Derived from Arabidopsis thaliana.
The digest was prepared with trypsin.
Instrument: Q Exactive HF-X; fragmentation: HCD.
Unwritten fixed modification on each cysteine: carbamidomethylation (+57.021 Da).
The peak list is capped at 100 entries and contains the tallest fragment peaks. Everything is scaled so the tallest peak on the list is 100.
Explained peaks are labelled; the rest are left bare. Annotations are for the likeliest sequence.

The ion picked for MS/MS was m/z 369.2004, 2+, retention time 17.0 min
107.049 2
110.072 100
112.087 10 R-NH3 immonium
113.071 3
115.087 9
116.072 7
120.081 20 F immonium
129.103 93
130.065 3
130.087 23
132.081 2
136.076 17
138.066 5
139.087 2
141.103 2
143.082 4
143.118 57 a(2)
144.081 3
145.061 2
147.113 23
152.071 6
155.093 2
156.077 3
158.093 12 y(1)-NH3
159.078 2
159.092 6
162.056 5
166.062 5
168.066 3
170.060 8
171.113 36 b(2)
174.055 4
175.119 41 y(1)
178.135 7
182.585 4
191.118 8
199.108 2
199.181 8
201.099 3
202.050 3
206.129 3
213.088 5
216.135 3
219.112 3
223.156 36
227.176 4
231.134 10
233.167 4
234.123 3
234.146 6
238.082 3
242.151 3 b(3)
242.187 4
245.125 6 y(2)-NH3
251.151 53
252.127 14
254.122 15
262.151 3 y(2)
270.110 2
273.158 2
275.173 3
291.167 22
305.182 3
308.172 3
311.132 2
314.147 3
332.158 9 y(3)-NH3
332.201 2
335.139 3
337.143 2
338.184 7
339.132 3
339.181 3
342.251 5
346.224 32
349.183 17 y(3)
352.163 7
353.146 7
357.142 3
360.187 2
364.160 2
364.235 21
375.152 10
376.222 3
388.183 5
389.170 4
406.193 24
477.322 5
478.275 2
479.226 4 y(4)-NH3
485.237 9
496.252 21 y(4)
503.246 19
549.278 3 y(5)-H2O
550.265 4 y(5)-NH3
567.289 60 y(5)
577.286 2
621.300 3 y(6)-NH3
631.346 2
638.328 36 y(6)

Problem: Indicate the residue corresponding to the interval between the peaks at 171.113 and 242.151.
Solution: The gap is 71.038, which matches alanine (A), residue mass 71.037.

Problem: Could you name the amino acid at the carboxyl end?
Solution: R, arginine.

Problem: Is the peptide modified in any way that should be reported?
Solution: Modifications to report: none.

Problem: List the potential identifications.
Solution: VAAFSSR 0.99

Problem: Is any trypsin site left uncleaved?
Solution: No.